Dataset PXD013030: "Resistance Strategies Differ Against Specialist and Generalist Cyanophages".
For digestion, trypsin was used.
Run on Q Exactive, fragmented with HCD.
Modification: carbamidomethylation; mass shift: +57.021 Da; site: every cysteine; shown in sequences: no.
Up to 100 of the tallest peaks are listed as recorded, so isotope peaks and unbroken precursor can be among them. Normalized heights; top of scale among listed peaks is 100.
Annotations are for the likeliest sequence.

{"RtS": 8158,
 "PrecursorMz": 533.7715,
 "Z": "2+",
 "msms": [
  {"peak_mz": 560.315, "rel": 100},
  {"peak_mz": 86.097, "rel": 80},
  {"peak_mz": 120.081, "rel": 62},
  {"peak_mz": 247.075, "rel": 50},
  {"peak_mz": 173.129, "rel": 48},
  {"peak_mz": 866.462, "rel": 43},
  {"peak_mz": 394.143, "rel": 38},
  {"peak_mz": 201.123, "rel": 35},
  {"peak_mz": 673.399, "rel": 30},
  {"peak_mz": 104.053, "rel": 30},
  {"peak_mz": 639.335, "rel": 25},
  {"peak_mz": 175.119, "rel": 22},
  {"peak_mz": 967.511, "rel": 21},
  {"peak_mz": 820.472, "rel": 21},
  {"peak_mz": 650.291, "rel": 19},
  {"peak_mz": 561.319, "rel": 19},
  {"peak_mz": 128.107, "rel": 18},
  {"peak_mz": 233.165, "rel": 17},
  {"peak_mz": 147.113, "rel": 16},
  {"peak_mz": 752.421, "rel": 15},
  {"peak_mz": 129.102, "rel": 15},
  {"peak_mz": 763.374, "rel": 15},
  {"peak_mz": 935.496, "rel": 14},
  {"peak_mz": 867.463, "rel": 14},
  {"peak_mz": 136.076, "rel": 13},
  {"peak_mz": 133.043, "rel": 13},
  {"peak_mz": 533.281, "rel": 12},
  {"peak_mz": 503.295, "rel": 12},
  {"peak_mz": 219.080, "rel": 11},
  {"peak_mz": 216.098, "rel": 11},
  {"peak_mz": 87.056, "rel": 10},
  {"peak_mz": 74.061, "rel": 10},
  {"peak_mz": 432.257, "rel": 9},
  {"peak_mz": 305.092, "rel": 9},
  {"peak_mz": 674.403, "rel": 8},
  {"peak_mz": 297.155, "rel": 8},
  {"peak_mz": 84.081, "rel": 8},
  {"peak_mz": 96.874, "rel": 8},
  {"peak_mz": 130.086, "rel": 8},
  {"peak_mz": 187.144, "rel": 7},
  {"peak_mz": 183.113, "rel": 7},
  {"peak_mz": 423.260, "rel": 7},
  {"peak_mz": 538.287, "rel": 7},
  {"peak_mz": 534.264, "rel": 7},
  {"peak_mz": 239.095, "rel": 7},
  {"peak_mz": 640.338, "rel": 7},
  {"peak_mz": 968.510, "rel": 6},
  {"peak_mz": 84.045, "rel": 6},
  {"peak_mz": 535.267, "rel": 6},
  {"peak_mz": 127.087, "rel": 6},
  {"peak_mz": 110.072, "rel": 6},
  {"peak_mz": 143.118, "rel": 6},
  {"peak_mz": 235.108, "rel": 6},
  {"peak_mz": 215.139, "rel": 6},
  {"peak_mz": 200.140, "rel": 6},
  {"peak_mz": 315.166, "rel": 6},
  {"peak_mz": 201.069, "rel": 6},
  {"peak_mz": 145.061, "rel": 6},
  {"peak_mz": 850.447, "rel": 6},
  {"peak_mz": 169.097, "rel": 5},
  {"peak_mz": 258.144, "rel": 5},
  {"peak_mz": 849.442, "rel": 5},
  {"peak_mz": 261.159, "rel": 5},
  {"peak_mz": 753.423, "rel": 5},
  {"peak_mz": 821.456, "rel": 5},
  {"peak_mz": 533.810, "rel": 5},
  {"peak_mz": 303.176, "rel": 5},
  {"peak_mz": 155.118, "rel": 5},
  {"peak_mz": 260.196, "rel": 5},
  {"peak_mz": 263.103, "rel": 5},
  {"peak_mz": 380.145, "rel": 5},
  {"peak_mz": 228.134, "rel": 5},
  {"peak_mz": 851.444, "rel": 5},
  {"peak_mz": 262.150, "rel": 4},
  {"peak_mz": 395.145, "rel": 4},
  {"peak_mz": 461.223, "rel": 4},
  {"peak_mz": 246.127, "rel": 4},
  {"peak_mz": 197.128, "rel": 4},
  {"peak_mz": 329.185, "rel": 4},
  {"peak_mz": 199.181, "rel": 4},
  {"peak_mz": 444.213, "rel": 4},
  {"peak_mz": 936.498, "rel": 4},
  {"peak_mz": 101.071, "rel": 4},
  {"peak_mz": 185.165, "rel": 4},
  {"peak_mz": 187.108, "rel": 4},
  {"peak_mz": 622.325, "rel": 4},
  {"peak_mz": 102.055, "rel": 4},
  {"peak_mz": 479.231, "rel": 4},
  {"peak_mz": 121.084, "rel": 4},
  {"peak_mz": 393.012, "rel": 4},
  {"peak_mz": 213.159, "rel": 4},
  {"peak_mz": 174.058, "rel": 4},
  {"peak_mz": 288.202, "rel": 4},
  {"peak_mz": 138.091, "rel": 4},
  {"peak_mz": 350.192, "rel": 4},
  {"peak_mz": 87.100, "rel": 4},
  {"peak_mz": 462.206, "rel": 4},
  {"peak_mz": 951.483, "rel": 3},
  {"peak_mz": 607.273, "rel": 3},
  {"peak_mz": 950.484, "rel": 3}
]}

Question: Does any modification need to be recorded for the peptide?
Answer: No reportable modification.

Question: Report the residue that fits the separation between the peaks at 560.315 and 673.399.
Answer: Gap 113.084: leucine or isoleucine (L/I), residue mass 113.084.

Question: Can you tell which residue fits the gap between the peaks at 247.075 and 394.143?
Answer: A residue mass of 147.068, that of phenylalanine (F), matches the observed gap of 147.068.

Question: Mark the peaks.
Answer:
mz,ion
175.12,y1 +R
432.26,y4 +ASV
503.30,y5 +A
560.32,y6 +G
673.40,y7 +I
820.47,y8 +F
935.50,y9 +D
247.08,b2 +MD
394.14,b3 +F
219.08,a2
169.10,internal-SV-H2O
187.11,internal-SV
233.17,internal-FI-CO
235.11,internal-DF-CO
258.14,internal-ASV
261.16,internal-FI
263.10,internal-DF
329.19,internal-AASV
86.10,L/I immonium
104.05,M immonium
120.08,F immonium
87.10,L/I immonium+i
121.08,F immonium+i
395.15,b3+i
561.32,y6+i
674.40,y7+i
936.50,y9+i

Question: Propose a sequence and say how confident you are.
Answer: MDFIGAASVR 99%

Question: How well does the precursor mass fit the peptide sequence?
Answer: The error is +0.7 ppm relative to the theoretical m/z of 533.7711.

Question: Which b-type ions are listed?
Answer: b2 and b3.

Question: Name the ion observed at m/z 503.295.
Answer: Ion y5 is the peak at m/z 503.295: the last 5 residues (AASVR), charge 1+.